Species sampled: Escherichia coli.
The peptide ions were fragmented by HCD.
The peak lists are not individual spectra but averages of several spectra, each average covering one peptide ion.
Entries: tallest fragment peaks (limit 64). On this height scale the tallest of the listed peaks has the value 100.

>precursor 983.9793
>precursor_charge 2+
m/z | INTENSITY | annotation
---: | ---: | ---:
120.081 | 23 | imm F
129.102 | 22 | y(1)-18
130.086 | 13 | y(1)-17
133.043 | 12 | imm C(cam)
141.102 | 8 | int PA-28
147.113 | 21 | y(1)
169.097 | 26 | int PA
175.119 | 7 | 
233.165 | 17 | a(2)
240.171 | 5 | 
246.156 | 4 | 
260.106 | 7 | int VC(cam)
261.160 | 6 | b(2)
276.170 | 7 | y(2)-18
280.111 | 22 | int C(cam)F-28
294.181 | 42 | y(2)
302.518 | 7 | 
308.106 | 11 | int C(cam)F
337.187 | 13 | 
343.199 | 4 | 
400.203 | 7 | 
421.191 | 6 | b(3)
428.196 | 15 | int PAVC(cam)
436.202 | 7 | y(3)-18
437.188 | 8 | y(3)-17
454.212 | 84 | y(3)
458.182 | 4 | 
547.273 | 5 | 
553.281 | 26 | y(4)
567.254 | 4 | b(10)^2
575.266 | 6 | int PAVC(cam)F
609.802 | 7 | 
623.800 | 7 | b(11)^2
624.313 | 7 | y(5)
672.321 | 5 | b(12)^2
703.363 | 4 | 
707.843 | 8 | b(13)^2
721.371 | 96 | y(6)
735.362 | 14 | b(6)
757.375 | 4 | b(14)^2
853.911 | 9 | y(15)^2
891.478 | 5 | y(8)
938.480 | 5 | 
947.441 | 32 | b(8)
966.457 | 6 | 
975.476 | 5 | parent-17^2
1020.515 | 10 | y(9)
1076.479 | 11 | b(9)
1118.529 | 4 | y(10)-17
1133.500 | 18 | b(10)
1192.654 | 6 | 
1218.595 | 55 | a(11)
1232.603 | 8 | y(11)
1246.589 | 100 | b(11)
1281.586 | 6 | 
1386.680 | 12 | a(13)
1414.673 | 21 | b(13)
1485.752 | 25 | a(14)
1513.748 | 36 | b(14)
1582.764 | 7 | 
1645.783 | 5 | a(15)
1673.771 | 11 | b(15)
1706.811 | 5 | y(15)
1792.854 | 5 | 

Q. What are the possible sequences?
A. FIC(cam)TGRPDEGIPAVC(cam)FK
ID confidence: near certain

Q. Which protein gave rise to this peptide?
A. Glutamate decarboxylase alpha (gadA, P69908), residues 365 to 381 (shared; other genes: 1).